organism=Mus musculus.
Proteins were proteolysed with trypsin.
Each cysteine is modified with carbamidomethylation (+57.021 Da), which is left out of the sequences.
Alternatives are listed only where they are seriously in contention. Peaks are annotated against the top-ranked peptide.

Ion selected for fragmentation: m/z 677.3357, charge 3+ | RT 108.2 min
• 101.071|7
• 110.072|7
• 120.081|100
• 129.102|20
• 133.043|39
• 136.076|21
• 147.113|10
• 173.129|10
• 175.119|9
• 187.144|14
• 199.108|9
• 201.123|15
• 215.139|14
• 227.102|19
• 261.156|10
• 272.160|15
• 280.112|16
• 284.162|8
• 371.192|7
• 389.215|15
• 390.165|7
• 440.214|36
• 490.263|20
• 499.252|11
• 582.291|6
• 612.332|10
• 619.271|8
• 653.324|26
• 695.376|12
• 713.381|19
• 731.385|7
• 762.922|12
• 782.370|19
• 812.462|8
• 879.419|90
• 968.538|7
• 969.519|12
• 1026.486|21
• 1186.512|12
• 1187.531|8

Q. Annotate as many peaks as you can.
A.
F immonium	120.081
y8	879.419
C(cam) immonium	133.043
y8++	440.214
y6	653.324
Y immonium	136.076
y9	1026.486
y1-H2O	129.102
y5	490.263
b7-H2O	713.381
int PE	227.102
y7	782.370
int SL	201.123
y4	389.215
a2	187.144
b2	215.139
y10	1186.512
b5-H2O	499.252
b6-H2O	612.332
int SL-CO	173.129
y2	261.156
y1	147.113
int PE-CO	199.108
int PEYTGA	619.271
int PEY	390.165
Q immonium	101.071
b7	731.385

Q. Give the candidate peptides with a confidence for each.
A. ITQSSLTICFPEYTGANK
Confidence: secure

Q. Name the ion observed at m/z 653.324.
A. The peak at m/z 653.324 belongs to y6, i.e. the last 6 residues (YTGANK), charge 1+.

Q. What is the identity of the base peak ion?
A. m/z 120.081, ion F immonium, the immonium ion of phenylalanine.

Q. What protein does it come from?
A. Guanine nucleotide-binding protein G(i) subunit alpha-2 (Gnai2, P08752), residues 279 to 296.